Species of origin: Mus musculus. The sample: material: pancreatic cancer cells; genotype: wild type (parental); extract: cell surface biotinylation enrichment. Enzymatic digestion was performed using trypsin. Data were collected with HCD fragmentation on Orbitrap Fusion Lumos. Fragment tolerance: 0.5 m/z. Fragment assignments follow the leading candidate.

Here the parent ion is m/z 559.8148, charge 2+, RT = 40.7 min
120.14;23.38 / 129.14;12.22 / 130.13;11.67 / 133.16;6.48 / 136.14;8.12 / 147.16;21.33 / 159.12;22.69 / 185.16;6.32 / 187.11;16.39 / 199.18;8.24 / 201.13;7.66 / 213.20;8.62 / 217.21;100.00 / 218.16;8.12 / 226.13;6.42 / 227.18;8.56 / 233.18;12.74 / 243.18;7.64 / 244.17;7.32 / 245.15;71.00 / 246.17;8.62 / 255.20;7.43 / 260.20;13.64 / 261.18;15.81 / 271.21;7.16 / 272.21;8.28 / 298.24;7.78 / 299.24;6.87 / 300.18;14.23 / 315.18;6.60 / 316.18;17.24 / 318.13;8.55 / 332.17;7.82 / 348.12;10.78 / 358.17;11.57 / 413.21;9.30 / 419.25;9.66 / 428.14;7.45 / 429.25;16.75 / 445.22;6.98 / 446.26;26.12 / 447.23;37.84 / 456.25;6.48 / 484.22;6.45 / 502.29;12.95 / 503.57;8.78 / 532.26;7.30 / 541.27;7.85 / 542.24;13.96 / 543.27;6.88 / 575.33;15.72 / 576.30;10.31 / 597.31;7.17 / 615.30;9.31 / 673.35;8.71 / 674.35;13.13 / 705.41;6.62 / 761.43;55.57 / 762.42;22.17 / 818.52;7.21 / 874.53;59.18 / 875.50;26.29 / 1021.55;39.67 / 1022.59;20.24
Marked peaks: 147.16: y1; 260.20: y2; 446.26: y3; 575.33: y4; 674.35: y5; 761.43: y6; 874.53: y7; 1021.55: y8; 245.15: b2; 358.17: b3; 445.22: b4; 673.35: b6; 129.14: y1-H2O; 243.18: y2-NH3; 429.25: y3-NH3; 227.18: b2-H2O; 217.21: a2; 120.14: Imm-F; 159.12: Imm-W; 762.42: y6 M+1; 875.50: y7 M+1; 1022.59: y8 M+1
Putative peptide: PFISVEWLK - 99%
Modified residues: none
Molecular formula: C56H83N11O13
Calculated mass: 1117.6172 Da
Error: -1.9 ppm
Cleavages seen: 8 of 8